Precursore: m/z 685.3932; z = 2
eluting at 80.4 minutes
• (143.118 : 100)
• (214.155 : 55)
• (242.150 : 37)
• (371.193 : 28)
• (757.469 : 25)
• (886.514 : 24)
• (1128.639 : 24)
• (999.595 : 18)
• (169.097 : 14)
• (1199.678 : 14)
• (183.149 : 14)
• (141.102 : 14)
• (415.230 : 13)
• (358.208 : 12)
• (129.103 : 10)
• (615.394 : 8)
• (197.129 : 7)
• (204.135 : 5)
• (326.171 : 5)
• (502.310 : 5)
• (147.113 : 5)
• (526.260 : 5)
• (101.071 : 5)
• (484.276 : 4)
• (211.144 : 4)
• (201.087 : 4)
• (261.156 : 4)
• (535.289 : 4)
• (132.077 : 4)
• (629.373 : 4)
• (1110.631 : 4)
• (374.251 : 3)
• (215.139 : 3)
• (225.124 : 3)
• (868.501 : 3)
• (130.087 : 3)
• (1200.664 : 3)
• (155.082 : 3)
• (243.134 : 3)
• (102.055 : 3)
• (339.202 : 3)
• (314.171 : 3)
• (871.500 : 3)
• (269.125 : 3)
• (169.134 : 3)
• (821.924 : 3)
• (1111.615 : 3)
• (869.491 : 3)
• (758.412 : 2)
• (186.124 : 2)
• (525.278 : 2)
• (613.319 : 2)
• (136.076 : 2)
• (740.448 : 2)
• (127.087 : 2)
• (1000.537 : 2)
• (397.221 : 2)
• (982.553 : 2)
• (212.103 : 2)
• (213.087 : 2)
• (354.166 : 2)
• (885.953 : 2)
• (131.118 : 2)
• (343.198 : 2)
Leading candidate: (+57.02)-LAELEAALQRAK
Confidence: likely
Other candidates: none
Precursor neutral mass: 1368.772 Da
Peaks accounted for: 101.07 (Q immonium); 102.06 (E immonium); 129.10 (y1-H2O); 130.09 (y1-NH3); 143.12 (a1); 147.11 (y1); 201.09 (int. AE); 214.16 (a2); 215.14 (int. EL-CO); 225.12 (int. EL-H2O); 242.15 (b2); 243.13 (int. EL); 314.17 (int. AEL); 343.20 (a3); 371.19 (b3); 374.25 (y3); 484.28 (b4); 502.31 (y4); 613.32 (b5); 615.39 (y5); 740.45 (y7-NH3); 757.47 (y7); 868.50 (y8-H2O); 869.49 (y8-NH3); 886.51 (y8); 999.60 (y9); 1110.63 (y10-H2O); 1111.62 (y10-NH3); 1128.64 (y10); 1199.68 (y11)

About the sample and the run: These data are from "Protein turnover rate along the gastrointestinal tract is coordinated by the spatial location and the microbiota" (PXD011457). The sample was taken from Mus musculus. The peptides result from digestion with trypsin. The fragments were produced by HCD.